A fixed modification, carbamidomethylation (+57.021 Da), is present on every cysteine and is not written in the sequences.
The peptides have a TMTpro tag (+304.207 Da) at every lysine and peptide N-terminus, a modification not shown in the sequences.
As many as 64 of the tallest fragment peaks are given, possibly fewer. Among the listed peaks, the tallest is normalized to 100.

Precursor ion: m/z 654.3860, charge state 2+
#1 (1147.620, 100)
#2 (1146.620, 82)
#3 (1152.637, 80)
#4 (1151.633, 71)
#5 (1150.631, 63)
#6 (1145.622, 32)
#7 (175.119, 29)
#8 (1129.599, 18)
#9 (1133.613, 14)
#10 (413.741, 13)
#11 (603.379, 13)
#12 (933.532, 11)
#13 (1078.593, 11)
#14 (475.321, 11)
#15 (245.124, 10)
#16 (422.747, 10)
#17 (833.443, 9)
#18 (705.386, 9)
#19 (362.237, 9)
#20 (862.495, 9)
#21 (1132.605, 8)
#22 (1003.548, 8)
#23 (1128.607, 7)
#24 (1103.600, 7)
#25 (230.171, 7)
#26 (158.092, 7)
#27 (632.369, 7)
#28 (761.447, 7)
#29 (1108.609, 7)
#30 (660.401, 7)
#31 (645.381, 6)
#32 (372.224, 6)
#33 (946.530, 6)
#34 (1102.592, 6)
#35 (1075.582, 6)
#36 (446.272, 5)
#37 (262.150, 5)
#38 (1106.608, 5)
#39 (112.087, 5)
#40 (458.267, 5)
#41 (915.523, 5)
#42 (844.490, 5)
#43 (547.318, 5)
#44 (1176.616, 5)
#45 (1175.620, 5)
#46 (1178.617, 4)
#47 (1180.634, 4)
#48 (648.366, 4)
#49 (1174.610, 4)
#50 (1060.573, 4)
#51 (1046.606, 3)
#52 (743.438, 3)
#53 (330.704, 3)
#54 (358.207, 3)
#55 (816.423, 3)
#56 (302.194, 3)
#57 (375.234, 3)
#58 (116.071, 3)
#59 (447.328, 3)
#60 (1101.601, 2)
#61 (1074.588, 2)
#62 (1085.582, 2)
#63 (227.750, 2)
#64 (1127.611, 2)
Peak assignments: y1 at 175.119 | y2 at 262.150 | y3 at 375.234 | y4 at 446.272 | y5 at 547.318 | y6 at 648.366 | y7 at 705.386 | y8 at 833.443 | y9 at 946.530 | b1 at 362.237 | b2 at 475.321 | b3 at 603.379 | b4 at 660.401 | b5 at 761.447 | b6 at 862.495 | b7 at 933.532 | b8 at 1046.606 | y1-NH3 at 158.092 | y2-NH3 at 245.124 | y3-NH3 at 358.207 | y8-NH3 at 816.423 | b5-H2O at 743.438 | b6-H2O at 844.490 | b7-H2O at 915.523 | a2 at 447.328 | parent-H2O++ at 645.381 | imm(R-NH3) at 112.087
Assignment: GLQGTTALSR
Confidence in the match: 0.99
Formula: C49[13C]7H99N15[15N]2O18; Monoisotopic mass: 1306.7530 Da; Protein match: Methyltransferase HEMK2 (HEMK2, Q9Y5N5); Protein positions: 190-199; Organism: Homo sapiens; Residues whose order the peaks leave open: none

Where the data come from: Organism: Homo sapiens. Experimental condition: material: cells. Enzyme: trypsin. Fragmented by HCD.